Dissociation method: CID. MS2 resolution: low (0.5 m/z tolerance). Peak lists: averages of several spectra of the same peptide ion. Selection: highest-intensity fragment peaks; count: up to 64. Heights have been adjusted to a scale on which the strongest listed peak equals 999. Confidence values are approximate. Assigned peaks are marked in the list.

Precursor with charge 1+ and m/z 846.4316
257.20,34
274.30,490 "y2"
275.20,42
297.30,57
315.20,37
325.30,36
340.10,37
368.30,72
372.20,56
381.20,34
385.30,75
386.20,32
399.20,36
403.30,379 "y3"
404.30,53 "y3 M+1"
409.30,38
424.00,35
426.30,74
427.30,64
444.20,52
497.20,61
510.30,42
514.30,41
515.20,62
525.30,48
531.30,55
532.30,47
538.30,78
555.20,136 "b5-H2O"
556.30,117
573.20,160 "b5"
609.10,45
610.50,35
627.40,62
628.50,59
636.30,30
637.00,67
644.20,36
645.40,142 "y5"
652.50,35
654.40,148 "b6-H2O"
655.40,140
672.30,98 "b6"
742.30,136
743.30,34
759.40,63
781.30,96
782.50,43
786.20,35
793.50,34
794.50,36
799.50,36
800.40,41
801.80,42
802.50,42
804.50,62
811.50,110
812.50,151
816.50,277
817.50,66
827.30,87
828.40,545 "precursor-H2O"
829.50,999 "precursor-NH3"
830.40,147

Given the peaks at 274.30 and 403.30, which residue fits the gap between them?
A difference of 129.00 is observed; it matches glutamate (E), residue mass 129.04.

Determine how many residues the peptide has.
It contains 7 residues.

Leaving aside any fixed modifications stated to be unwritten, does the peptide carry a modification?
No modifications to list.

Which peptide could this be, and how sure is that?
1) SNIEEVR [high]